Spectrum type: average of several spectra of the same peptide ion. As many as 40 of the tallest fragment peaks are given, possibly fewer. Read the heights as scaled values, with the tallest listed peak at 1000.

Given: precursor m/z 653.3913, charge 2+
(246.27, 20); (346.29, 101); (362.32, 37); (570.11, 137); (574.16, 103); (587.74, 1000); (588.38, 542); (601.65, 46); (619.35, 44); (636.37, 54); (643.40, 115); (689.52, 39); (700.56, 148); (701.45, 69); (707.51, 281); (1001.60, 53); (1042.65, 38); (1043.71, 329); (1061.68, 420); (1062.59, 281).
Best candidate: [iTRAQ8plex]-GMLTGPVTIL
Assignment confidence: 0.99
Modified residues: an iTRAQ 8-plex tag on the N-terminus | Calculated mass: 1304.7681 Da | Backbone bonds with an ion: 5 of 9 | Order taken from the database: M2-L3, G5-V7
Annotation:
346.29,y(3)
362.32,b(1)
588.38,b(3)-H2O
689.52,b(4)-H2O
700.56,y(7)
701.45,y(7) isotope
707.51,b(4)
1043.71,b(8)-H2O
1061.68,b(8)
1062.59,b(8) isotope

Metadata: Organism: Arabidopsis thaliana. The peptide ions were fragmented by CID. Fragment masses are of low resolution, good to about 0.5 m/z.